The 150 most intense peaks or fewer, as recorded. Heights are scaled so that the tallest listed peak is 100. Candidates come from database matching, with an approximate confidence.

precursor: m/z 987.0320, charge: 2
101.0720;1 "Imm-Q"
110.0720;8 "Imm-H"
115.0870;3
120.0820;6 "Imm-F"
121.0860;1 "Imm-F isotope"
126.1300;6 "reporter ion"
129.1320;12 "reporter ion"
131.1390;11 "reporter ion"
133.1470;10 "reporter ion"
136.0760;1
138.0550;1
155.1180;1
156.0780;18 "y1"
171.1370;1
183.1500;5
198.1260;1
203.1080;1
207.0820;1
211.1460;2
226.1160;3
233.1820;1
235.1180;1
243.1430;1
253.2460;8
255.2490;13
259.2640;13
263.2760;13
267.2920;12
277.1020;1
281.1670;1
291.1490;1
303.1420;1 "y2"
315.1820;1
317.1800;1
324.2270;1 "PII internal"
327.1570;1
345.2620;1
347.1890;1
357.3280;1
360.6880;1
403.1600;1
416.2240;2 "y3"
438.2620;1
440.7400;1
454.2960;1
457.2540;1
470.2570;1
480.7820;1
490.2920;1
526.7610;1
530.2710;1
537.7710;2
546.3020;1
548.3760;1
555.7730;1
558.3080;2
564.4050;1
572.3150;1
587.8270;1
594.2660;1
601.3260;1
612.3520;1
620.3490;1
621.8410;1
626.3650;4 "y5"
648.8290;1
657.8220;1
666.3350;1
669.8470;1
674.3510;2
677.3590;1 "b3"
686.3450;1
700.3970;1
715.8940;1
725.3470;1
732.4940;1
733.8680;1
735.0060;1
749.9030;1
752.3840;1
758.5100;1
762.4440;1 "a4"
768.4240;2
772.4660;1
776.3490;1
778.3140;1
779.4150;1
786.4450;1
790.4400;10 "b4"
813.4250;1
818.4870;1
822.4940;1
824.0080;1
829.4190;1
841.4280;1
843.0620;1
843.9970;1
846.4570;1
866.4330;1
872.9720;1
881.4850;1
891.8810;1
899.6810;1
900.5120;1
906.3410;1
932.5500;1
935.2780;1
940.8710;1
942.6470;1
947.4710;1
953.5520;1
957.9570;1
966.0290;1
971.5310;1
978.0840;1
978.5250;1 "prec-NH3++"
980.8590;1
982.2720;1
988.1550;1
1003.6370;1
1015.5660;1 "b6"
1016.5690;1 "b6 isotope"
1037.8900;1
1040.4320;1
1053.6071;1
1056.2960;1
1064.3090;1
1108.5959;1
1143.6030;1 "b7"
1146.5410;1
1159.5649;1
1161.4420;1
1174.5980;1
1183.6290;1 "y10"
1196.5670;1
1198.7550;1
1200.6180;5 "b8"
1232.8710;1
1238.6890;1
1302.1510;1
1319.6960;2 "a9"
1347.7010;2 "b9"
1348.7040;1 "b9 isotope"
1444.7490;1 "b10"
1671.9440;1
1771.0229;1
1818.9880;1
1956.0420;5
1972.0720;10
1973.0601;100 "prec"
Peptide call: [+304.2071]-WEGLPQQGFPIIFH - 0.85; none of these - 0.15
Modified residues: a TMTpro tag on the N-terminus
Matched intensity: 57%
Backbone bonds with an ion: 10 of 13
Neutral mass: 1972.049 Da
Peptide ends: one end was not made by the enzyme
Residues the ladder does not order: W1-G3, P5-Q6

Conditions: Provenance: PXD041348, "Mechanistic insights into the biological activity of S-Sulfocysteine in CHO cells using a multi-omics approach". The sample was taken from Cricetulus griseus. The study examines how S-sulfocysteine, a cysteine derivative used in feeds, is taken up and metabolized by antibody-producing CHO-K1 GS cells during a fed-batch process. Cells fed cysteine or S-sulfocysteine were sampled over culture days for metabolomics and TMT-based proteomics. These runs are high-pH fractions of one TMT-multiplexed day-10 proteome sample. The digesting enzyme was trypsin. MS used: timsTOF Pro.